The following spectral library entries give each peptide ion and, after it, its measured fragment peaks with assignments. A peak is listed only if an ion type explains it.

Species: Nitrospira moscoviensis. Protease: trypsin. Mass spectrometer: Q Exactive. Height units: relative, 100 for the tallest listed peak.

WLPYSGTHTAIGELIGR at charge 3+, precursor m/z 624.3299
<pre>
136.074 | 15 <imm Y>
159.090 | 32 <imm W>
175.118 | 30 <y1>
272.174 | 100 <a2>
340.161 | 41 <internal THT>
644.370 | 39 <y6>
647.350 | 19 <y13-18(2+)>
656.353 | 22 <y13(2+)>
757.459 | 29 <y7>
777.399 | 16 <y15-18(2+)>
786.410 | 41 <y15(2+)>
828.494 | 36 <y8>
929.534 | 42 <y9>
1066.585 | 15 <y10>
</pre>
Estimated confidence: 99%

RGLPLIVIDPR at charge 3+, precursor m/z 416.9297
<pre>
158.092 | 4 <y1-17>
175.118 | 17 <y1>
255.143 | 5 <y2-17>
272.170 | 100 <y2>
327.213 | 18 <b3>
387.196 | 4 <y3>
500.279 | 4 <y4>
509.353 | 18 <a5>
537.348 | 32 <b5>
599.346 | 7 <y5>
650.429 | 11 <b6>
</pre>
Estimated confidence: 99%

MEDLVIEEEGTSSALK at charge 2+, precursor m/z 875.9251
<pre>
147.112 | 15 <y1>
229.118 | 13 <internal DL>
233.095 | 17 <a2>
261.090 | 33 <b2>
376.116 | 100 <b3>
418.264 | 13 <y4>
489.202 | 23 <b4>
606.342 | 12 <y6>
663.370 | 18 <y7>
1050.495 | 32 <y10>
1163.576 | 37 <y11>
</pre>
Estimated confidence: 99%

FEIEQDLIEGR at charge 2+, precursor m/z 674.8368
<pre>
101.071 | 10 <imm Q>
102.055 | 11 <imm E>
120.080 | 100 <imm F>
158.092 | 8 <y1-17>
175.119 | 26 <y1>
215.138 | 19 <internal EI-28>
232.139 | 32 <y2>
243.132 | 13 <internal EI>
249.122 | 64 <a2>
277.117 | 90 <b2>
361.182 | 17 <y3>
474.263 | 18 <y4>
587.349 | 32 <y5>
702.366 | 22 <y6>
813.403 | 14 <y7-17>
830.434 | 30 <y7>
959.474 | 37 <y8>
1072.549 | 27 <y9>
</pre>
Estimated confidence: 99%

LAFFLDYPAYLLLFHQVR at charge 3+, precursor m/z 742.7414
<pre>
157.133 | 63 <a2>
169.096 | 45 <internal PA>
175.118 | 47 <y1>
185.128 | 86 <b2>
219.112 | 20 <internal AF>
233.163 | 37 <internal FL-28>
261.158 | 31 <internal FL>
267.148 | 92 <internal FF-28>
295.142 | 40 <internal FF>
332.159 | 54 <internal YPA>
332.196 | 39 <b3>
366.179 | 17 <internal AFF>
376.186 | 54 <internal FLD>
402.245 | 21 <y3>
445.240 | 26 <internal PAYL>
539.302 | 55 <y4>
558.328 | 18 <internal PAYLL>
678.888 | 41 <y11(2+)>
686.370 | 73 <y5>
799.453 | 90 <y6>
912.536 | 83 <y7>
1025.619 | 59 <y8>
1188.682 | 38 <y9>
1259.717 | 29 <y10>
1356.770 | 100 <y11>
</pre>
Estimated confidence: 99%